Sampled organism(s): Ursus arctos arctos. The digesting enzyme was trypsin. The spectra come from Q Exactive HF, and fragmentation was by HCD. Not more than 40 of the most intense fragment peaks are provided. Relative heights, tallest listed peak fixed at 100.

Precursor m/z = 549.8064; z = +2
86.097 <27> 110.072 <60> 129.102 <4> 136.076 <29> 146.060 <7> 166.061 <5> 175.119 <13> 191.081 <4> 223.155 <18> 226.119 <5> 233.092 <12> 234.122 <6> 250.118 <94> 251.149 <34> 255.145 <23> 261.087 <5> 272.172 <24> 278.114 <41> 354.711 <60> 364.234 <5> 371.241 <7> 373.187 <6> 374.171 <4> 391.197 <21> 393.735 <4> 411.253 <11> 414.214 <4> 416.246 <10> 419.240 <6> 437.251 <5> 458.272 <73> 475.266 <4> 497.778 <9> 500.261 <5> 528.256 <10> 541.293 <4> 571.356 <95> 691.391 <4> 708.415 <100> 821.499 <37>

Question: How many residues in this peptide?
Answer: Length: 9 residues.

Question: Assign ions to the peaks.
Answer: y1 +R (175.12); y2 +P (272.17); y3 +V (371.24); y4 +S (458.27); y5 +L (571.36); y6 +H (708.42); y6 2+ (354.71); y7 +L (821.50); y7 2+ (411.25); b2 +NY (278.11); b3 +L (391.20); b4 +H (528.26); y2-NH3 (255.15); y6-NH3 (691.39); b2-NH3 (261.09); b3-H2O (373.19); b3-NH3 (374.17); a2 (250.12); a4 (500.26); precursor-NH3 2+ (541.29); int. LH-CO (223.16); int. LH (251.15); int. LHL (364.23); int. YLH (414.21); int. HLSV (437.25); imm. L/I (86.10); imm. H (110.07); imm. Y (136.08)

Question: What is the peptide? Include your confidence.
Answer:
1) NYLHLSVPR (confident, 99%)